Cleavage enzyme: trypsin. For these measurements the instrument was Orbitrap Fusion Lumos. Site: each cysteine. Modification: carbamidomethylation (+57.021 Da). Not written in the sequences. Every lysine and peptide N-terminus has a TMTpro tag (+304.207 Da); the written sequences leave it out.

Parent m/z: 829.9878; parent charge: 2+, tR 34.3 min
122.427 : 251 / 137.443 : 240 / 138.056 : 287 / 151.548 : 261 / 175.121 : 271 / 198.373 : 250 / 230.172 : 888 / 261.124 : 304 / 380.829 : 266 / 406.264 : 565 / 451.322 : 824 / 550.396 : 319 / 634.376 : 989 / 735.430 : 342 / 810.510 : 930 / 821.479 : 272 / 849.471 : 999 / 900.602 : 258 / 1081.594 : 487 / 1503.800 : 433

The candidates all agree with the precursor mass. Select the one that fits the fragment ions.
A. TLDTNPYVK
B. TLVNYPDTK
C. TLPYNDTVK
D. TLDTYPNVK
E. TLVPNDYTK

A, sequence TLDTNPYVK. Totals of matched b and y ions: 7 for A, 2 for B, 3 for C, 5 for D and 2 for E.

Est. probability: 99%
Ion assignments: {"451.322": "y1 +K", "550.396": "y2 +V", "810.510": "y4 +PY", "406.264": "b1 +T", "634.376": "b3 +LD", "735.430": "b4 +T", "849.471": "b5 +N", "821.479": "parent-NH3^2", "261.124": "internal PY"}